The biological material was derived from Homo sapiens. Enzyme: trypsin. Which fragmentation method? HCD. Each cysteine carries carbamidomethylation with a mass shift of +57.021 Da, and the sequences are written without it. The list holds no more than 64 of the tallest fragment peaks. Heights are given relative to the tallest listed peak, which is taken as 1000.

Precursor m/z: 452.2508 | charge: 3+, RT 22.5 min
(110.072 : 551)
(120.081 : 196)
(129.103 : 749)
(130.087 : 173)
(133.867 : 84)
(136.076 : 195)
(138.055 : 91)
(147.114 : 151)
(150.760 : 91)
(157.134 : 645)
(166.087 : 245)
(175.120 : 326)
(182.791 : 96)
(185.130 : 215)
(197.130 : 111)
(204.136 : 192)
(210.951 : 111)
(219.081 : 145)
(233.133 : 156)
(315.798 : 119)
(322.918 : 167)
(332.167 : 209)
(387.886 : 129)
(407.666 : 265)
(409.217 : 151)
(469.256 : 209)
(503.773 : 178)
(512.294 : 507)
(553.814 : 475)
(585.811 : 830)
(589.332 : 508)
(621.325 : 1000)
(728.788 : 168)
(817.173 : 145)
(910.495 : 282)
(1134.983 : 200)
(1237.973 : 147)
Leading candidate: LAM[+15.9949]LNAQKAGHGK, very high
PTMs: oxidation on M3; Chemical formula: C57H99N19O17S; Intensity explained: 67%; Protein: Spermatogenesis-associated protein 13 (SPATA13, Q96N96); Protein positions: 580-592; Taxon: Homo sapiens; Order taken from the database: N5-K8, A9-H11
Peaks accounted for:
y1 147.114
y2 204.136
y5 469.256
y9 910.495
y10++ 512.294
y11++ 585.811
y12++ 621.325
b2 185.130
b3 332.167
y1-H2O 129.103
y1-NH3 130.087
y11-CH4SO++ 553.814
y12-CH4SO++ 589.332
a2 157.134
int AM[+15.9949] 219.081
imm. H 110.072